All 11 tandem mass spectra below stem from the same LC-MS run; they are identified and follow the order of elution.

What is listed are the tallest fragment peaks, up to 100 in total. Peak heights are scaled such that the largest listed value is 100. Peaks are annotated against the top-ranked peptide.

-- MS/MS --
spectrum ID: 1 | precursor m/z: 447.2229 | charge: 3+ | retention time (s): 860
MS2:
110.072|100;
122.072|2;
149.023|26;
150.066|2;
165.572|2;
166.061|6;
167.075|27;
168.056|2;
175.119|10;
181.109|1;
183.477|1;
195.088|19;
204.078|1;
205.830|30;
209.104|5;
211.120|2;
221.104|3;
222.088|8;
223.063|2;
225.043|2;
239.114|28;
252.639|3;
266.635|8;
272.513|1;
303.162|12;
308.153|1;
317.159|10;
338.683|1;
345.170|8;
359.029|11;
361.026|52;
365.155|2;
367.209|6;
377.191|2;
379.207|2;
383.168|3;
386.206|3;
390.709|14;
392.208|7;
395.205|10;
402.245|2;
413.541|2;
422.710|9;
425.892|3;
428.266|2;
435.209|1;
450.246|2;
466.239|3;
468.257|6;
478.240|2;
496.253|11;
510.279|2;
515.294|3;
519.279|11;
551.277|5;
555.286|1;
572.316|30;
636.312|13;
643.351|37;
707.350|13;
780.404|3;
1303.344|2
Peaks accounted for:
* 110.072 = immonium H
* 175.119 = y1
* 211.120 = a2
* 221.104 = b2-H2O
* 239.114 = b2
* 308.153 = b6-H2O²⁺
* 317.159 = b6²⁺
* 345.170 = y7-H2O²⁺
* 365.155 = b4-H2O
* 379.207 = int GIHA
* 383.168 = b4
* 390.709 = y8-CH4SO²⁺
* 395.205 = int HSGI
* 413.541 = y12³⁺
* 422.710 = y8²⁺
* 425.892 = precursor-CH4SO³⁺
* 468.257 = a5
* 478.240 = b5-H2O
* 496.253 = b5
* 515.294 = y5-CH4SO
* 519.279 = y11-CH4SO²⁺
* 551.277 = y11²⁺
* 572.316 = y6-CH4SO
* 636.312 = y6
* 643.351 = y7-CH4SO
* 707.350 = y7
Candidate sequences: {"THSGIHAGSM[Oxidation]GLR": "99%"}
Modified residues: oxidation on M10
Formula: C54H90N20O18S
Matched intensity: 56%
Cleavages seen: 7 of 12
Observed mass: 1338.647 Da

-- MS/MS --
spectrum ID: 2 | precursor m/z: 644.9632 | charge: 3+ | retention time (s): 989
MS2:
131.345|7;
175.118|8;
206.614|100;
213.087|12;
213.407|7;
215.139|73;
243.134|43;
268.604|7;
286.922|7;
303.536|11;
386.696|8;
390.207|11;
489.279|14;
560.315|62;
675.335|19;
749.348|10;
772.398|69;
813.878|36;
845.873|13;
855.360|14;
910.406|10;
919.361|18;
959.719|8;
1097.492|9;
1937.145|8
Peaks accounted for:
* 175.118 = y1
* 213.087 = int DP
* 215.139 = a2
* 243.134 = b2
* 386.696 = y7²⁺
* 390.207 = y3
* 489.279 = y4
* 560.315 = y5
* 675.335 = y6
* 772.398 = y7
* 813.878 = y16-CH4SO²⁺
* 845.873 = y16²⁺
* 910.406 = y17²⁺
Candidate sequences: {"LEEGGRM[Oxidation]EGADPDAVSQR": "90%"}
Modified residues: oxidation on M7
Formula: C76H125N25O32S
Matched intensity: 65%
Cleavages seen: 8 of 17
Observed mass: 1931.868 Da

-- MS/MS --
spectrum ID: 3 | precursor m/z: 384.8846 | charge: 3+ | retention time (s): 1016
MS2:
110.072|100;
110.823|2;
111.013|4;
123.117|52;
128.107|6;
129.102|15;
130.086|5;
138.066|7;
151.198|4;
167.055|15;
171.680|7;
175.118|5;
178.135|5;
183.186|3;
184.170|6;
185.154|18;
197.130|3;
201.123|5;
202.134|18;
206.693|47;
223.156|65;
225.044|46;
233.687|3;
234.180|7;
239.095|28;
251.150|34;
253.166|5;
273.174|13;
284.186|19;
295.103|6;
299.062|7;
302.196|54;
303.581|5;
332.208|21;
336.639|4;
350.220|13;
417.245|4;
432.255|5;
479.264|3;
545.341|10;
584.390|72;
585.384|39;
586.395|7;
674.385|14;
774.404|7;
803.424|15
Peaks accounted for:
* 110.072 = immonium H
* 129.102 = y1-H2O
* 130.086 = y1-NH3
* 223.156 = a2
* 251.150 = b2
* 273.174 = y4²⁺
* 332.208 = b3-H2O
* 350.220 = b3
* 432.255 = y3
* 479.264 = b4
* 545.341 = y4
* 674.385 = y5
* 803.424 = y6
Candidate sequences: {"HIVEELREK": "99%"}
Modified residues: none
Formula: C50H85N15O16
Matched intensity: 38%
Cleavages seen: 5 of 8
Observed mass: 1151.632 Da

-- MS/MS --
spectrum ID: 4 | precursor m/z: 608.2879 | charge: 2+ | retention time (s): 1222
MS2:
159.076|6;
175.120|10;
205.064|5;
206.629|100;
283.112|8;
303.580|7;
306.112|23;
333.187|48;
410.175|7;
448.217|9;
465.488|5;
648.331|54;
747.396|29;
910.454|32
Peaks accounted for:
* 159.076 = b2
* 175.120 = y1
* 205.064 = int GM[Oxidation]
* 306.112 = b3
* 333.187 = y3
* 410.175 = int M[Oxidation]YV
* 448.217 = y4
* 648.331 = y6
* 747.396 = y7
* 910.454 = y8
Candidate sequences: {"TGM[Oxidation]YVTVDGTR": "99%"}
Modified residues: oxidation on M3
Formula: C50H82N14O19S
Matched intensity: 65%
Cleavages seen: 7 of 10
Observed mass: 1214.561 Da

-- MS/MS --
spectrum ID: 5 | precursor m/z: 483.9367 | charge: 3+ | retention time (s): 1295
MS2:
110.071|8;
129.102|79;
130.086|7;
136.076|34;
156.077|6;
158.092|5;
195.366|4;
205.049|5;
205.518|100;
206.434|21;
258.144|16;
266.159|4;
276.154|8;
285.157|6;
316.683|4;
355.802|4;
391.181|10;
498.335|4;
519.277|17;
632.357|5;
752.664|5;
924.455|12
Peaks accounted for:
* 129.102 = y1-H2O
* 130.086 = y1-NH3
* 136.076 = immonium Y
* 258.144 = y2-H2O
* 276.154 = y2
* 285.157 = int VNA
* 316.683 = y5²⁺
* 391.181 = y3
* 519.277 = y4
* 632.357 = y5
* 924.455 = y7
Candidate sequences: {"KVNAIYEIKDEK": "90%"}
Modified residues: none
Formula: C65H108N16O21
Matched intensity: 54%
Cleavages seen: 5 of 11
Observed mass: 1448.788 Da

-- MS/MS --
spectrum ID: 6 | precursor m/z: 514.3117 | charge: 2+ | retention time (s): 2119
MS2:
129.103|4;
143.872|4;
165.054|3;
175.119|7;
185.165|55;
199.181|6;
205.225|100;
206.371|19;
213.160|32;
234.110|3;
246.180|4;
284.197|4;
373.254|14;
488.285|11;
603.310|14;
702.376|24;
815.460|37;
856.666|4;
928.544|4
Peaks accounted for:
* 175.119 = y1
* 185.165 = a2
* 213.160 = b2
* 373.254 = y3
* 488.285 = y4
* 603.310 = y5
* 702.376 = y6
* 815.460 = y7
* 928.544 = y8
Candidate sequences: {"VLIVDDVVR": "99%"}
Modified residues: none
Formula: C46H82N12O14
Matched intensity: 56%
Cleavages seen: 7 of 8
Observed mass: 1026.609 Da

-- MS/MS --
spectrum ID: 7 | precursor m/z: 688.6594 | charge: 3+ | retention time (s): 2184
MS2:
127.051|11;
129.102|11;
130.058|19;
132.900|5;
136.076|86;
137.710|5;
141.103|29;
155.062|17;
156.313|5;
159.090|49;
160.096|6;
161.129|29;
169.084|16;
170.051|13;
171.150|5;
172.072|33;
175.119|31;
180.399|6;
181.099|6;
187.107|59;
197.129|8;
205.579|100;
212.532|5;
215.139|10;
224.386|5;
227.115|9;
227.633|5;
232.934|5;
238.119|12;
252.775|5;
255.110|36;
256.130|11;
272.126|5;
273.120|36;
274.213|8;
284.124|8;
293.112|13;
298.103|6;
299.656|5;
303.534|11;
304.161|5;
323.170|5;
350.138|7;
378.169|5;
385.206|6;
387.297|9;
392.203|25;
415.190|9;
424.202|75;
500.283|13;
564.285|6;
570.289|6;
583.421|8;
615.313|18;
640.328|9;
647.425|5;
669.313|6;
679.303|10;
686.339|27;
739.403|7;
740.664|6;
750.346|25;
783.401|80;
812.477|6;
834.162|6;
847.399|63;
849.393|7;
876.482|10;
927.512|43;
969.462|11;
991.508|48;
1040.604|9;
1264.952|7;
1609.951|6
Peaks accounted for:
* 136.076 = immonium Y
* 175.119 = y1
* 238.119 = b3-H2O
* 256.130 = b3
* 272.126 = int GVD
* 284.124 = int GEP
* 304.161 = y2
* 378.169 = int DVY
* 385.206 = int IGVD
* 392.203 = y7-CH4SO²⁺
* 415.190 = y7-H2O²⁺
* 424.202 = y7²⁺
* 500.283 = y4-CH4SO
* 564.285 = y4
* 615.313 = y5-CH4SO
* 640.328 = b7
* 679.303 = y5
* 739.403 = b8
* 750.346 = y6
* 783.401 = y7-CH4SO
* 847.399 = y7
* 969.462 = y9-CH4SO
Candidate sequences: {"GPTIGVDVYEGEPADM[Oxidation]LER": "99%"}
Modified residues: oxidation on M16
Formula: C88H138N22O33S
Matched intensity: 39%
Cleavages seen: 9 of 18
Observed mass: 2062.956 Da

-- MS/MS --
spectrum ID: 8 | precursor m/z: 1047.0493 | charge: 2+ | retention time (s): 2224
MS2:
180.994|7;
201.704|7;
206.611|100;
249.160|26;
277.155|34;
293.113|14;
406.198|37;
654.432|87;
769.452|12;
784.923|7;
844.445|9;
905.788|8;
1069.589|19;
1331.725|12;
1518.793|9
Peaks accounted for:
* 249.160 = a2
* 277.155 = b2
* 293.113 = int YE
* 406.198 = b3
* 654.432 = y6
* 769.452 = y7
* 844.445 = y16²⁺
* 1069.589 = y10
* 1331.725 = y12
Candidate sequences: {"LYEVAGEYVGKDDPVAIVR": "90%"}
Modified residues: none
Formula: C95H149N23O30
Matched intensity: 64%
Cleavages seen: 6 of 18
Observed mass: 2092.084 Da

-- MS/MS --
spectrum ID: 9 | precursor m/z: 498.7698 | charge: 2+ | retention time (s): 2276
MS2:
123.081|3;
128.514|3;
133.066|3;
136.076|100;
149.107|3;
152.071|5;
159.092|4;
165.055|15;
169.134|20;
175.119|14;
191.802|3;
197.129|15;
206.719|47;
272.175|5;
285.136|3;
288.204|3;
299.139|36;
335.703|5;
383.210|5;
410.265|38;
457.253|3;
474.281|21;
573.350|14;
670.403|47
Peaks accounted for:
* 136.076 = immonium Y
* 159.092 = immonium W
* 169.134 = int PV-CO
* 175.119 = y1
* 197.129 = int PV
* 288.204 = y2
* 299.139 = a2
* 335.703 = y5²⁺
* 383.210 = int PVW
* 457.253 = y3-NH3
* 474.281 = y3
* 573.350 = y4
* 670.403 = y5
Candidate sequences: {"YYPVWIR": "99%"}
Modified residues: none
Formula: C51H69N11O10
Matched intensity: 69%
Cleavages seen: 5 of 6
Observed mass: 995.525 Da

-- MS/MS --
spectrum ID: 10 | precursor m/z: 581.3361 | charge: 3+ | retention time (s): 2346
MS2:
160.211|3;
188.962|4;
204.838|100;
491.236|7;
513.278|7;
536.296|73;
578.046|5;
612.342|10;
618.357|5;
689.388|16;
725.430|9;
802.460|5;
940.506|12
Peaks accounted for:
* 513.278 = b4
* 612.342 = b5
* 618.357 = y5
* 689.388 = y6
* 725.430 = b6
* 940.506 = b8
Candidate sequences: {"RLNEVLSQIALQTTR": "90%"}
Modified residues: none
Formula: C74H132N24O24
Matched intensity: 23%
Cleavages seen: 6 of 14
Observed mass: 1740.986 Da

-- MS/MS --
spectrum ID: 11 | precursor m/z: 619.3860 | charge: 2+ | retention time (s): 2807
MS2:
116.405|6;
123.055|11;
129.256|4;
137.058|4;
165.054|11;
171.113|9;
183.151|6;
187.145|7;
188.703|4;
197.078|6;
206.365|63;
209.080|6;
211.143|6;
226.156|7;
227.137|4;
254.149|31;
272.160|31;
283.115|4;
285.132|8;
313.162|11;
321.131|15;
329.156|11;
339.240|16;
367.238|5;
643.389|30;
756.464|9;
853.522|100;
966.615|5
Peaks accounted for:
* 171.113 = b2
* 211.143 = int LP
* 254.149 = b3-H2O
* 272.160 = b3
* 367.238 = b4-H2O
* 643.389 = y6
* 756.464 = y7
* 853.522 = y8
* 966.615 = y9
Candidate sequences: {"LGTLPLGAILNR": "90%"}
Modified residues: none
Formula: C56H100N16O15
Matched intensity: 52%
Cleavages seen: 5 of 11
Observed mass: 1236.757 Da

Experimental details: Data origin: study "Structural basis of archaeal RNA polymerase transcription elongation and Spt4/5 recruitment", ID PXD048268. Source organism: Pyrococcus furiosus. Structure-function study of archaeal RNA polymerase and Spt4/5 in Pyrococcus furiosus. Affinity purification-mass spectrometry compared His-tagged RNA polymerase (rpoD-tagged strain) pulldowns with a His-tag-only control strain to identify interacting proteins, four replicates each. The sample: strain: HisOnly; material: His-tag affinity eluate from cell lysate; genotype: plasmid expressing 6xHis-tag only; treatment: pulldown bait: His-tag only (control); time: 12 hours growth; medium: half-strength SME with yeast extract, peptone, pyruvate; setting: 95 °C, anaerobic. Peptides were generated by digestion with trypsin. MS used: Q Exactive HF.